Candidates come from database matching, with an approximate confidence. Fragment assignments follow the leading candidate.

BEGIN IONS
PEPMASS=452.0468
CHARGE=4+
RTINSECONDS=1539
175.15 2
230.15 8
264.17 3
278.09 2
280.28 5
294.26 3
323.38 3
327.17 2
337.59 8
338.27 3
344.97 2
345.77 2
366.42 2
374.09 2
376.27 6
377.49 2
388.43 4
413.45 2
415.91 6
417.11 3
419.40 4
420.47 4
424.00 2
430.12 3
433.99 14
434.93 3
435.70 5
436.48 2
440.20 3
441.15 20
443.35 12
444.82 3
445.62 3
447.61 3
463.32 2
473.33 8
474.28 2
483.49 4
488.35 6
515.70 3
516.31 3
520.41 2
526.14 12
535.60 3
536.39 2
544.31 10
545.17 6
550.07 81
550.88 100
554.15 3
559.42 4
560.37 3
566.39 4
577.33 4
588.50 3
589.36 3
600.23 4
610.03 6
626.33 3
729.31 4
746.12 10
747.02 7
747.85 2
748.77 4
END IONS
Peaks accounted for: y1 +K(tmt) = 376.27 | y2 +P = 473.33 | b2++ +(tmt)-K(tmt)S = 337.59 | y2 iso1 = 474.28
Proposed peptide: (tmt)-K(tmt)STAEK(tmt)PK(tmt)
ID confidence: 0.90
Modified residues: a TMT 6/10/11-plex tag on the N-terminus, a TMT 6/10/11-plex tag on K1, a TMT 6/10/11-plex tag on K6 and a TMT 6/10/11-plex tag on K8; Chemical formula: C70[13C]16H149N15[15N]4O21; Mass error: -0.7 ppm; Bonds covered: 3 of 7; Protein match: DNA (cytosine-5)-methyltransferase 3A (DNMT3A, Q9Y6K1); Residues: 459-466; Precursor neutral mass: 1804.158 Da

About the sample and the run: This one is from Homo sapiens. Sample details: strain: SH-SY5Y; material: cell lysate; extract: streptavidin enrichment of probe-labelled proteins. Digestion protease: trypsin. Data were collected with CID fragmentation on Orbitrap Fusion Lumos. Fragment tolerance: 0.5 m/z.